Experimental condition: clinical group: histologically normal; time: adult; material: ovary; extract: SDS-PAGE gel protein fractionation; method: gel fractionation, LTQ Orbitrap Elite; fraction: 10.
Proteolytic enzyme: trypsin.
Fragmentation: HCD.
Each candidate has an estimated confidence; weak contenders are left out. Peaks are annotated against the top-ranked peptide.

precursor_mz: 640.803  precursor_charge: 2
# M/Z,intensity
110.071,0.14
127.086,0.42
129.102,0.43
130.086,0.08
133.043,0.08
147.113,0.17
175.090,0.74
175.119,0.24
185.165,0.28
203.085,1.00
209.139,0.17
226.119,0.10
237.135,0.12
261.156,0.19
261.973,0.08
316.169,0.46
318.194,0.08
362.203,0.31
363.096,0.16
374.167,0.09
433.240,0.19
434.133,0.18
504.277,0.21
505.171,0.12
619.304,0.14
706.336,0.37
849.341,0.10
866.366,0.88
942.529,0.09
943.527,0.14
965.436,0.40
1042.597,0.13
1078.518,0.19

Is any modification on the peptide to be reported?
Yes, modified as follows: carbamidomethylation on C5.

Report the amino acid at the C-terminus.
K, lysine.

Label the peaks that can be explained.
129.102 is y1-H2O; 130.086 is y1-NH3; 133.043 is imm C(cam); 147.113 is y1; 175.090 is a2; 203.085 is b2; 261.156 is y2; 316.169 is b3; 362.203 is y3; 363.096 is internal C[Carbamidomethyl]SD; 433.240 is y4; 434.133 is internal C[Carbamidomethyl]SDA; 504.277 is y5; 619.304 is y6; 706.336 is y7; 849.341 is y8-NH3; 866.366 is y8; 965.436 is y9; 1078.518 is y10

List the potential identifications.
* AMLVC[Carbamidomethyl]SDAATNK (confidence 0.99)

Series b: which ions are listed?
b2 and b3.

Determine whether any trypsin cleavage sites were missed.
No site was missed.

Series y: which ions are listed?
y1, y2, y3, y4, y5, y6, y7, y8, y9 and y10.